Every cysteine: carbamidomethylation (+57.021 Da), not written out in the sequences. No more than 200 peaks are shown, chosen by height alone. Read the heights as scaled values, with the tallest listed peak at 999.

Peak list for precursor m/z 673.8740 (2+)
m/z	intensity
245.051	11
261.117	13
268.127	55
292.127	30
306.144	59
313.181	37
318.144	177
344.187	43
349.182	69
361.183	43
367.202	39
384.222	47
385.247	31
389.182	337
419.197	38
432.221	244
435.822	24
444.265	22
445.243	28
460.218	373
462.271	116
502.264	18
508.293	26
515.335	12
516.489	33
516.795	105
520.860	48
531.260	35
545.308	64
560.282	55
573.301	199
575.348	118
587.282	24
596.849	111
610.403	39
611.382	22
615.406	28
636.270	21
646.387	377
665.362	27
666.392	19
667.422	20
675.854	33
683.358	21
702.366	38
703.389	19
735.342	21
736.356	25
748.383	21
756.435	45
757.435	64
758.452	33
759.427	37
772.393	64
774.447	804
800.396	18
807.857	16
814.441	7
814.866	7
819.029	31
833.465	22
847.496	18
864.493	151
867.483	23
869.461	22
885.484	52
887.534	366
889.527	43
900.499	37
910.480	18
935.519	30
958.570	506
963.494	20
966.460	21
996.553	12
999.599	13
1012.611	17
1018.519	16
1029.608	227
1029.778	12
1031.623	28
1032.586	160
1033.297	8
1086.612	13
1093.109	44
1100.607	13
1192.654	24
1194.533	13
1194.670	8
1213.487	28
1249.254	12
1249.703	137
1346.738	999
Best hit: PGYAAIQALLSSR
Chance of being right: 0.99
Modified residues: none; Elemental formula: C60H99N17O18; Theoretical neutral mass: 1345.7354 Da; Cleavages seen: 10 of 12; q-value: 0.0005; Protein: NADPH:adrenodoxin oxidoreductase, mitochondrial (FDXR, P22570); Measured neutral mass: 1345.733 Da
Fragment matches:
ion	m/z
int(GYA)	292.127
int(YAA)	306.144
b3	318.144
y3	349.182
int(AAIQ)	384.222
int(ALLS)	385.247
b4	389.182
a5	432.221
y8^2	444.265
y4-NH3	445.243
b5	460.218
y4	462.271
a6	545.308
b6	573.301
y5	575.348
y11^2	596.849
y6	646.387
precursor-NH3^2	665.362
b7-H2O	683.358
y7-H2O	756.435
y7-NH3	757.435
b8	772.393
y7	774.447
b9-H2O	867.483
b9	885.484
y8	887.534
y9	958.570
y10	1029.608
y11	1192.654
y12	1249.703
precursor	1346.738

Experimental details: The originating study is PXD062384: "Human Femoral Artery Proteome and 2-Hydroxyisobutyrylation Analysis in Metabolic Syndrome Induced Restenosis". The sample derives from Homo sapiens. Proteolysis was carried out with trypsin. Instrument = timsTOF Pro. The peak lists were processed by MaxQuant, which moves fragments of known charge to their 1+ m/z.